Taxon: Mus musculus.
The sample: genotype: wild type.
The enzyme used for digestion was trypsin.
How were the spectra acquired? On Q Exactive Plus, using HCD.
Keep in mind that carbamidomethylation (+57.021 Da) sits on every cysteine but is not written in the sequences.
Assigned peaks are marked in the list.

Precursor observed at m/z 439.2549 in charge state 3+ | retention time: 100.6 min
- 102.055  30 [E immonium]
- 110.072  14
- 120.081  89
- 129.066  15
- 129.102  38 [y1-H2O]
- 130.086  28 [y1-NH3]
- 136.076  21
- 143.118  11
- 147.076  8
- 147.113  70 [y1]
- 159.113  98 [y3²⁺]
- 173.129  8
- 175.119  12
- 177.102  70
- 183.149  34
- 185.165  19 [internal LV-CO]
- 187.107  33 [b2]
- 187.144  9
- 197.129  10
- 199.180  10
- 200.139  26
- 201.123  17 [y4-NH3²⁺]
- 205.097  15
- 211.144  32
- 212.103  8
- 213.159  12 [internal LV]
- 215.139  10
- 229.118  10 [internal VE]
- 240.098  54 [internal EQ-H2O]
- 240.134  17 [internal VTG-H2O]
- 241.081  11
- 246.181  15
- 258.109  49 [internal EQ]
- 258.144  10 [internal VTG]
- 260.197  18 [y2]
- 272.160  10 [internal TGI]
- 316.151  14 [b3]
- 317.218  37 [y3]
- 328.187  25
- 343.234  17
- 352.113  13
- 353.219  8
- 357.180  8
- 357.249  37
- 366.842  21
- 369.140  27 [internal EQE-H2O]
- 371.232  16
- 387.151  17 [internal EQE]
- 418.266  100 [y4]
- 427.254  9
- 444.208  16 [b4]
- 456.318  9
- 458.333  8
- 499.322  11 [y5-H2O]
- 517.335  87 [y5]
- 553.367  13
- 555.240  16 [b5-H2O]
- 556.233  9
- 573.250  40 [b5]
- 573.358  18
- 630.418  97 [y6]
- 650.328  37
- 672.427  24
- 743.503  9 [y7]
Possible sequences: {"SVEQEILVTGIK": "99%"}
Monoisotopic mass: 1314.7395 Da; Matched intensity: 58%; Species: Mus musculus; Cleavage: one end was not made by the enzyme; Order not shown by the fragments: S1-V2